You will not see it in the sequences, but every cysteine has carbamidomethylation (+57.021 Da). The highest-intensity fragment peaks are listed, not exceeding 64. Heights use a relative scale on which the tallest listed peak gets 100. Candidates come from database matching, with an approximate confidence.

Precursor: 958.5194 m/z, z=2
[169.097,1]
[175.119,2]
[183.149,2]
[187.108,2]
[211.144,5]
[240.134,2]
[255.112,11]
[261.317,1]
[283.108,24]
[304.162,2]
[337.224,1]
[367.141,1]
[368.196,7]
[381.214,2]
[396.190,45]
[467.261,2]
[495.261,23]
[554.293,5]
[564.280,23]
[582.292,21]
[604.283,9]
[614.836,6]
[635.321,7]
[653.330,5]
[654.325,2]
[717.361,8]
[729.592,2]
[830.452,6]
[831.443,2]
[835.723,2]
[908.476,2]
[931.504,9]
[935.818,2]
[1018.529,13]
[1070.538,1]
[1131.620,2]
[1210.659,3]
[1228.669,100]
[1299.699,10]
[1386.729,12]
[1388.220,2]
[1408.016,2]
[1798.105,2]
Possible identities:
1) GPYLVSAPLSTIINWER	99%
Modifications: none
Theoretical neutral mass: 1915.0203 Da
Mass error: +2.0 ppm
Matched intensity: 49%
Cleavages seen: 11 of 16
From protein: Chromodomain-helicase-DNA-binding protein 5 (CHD5, Q8TDI0)
Species: Homo sapiens
Precursor neutral mass: 1915.024 Da
Residues whose order the peaks leave open: G1-V5, N14-W15
Fragment annotation: int(AP) at 169.097, y1 at 175.119, int(PL-CO) at 183.149, int(VS) at 187.108, int(PL) at 211.144, y2 at 304.162, y4 at 604.283, y10(2+) at 614.836, y5 at 717.361, y6 at 830.452, y7 at 931.504, y8 at 1018.529, y9 at 1131.620, y10-H2O at 1210.659, y10 at 1228.669, y11 at 1299.699, y12 at 1386.729

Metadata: The sample was sourced from Homo sapiens. Sample details: strain: LoVo. Enzyme used for proteolysis: trypsin. The method of fragmentation was HCD.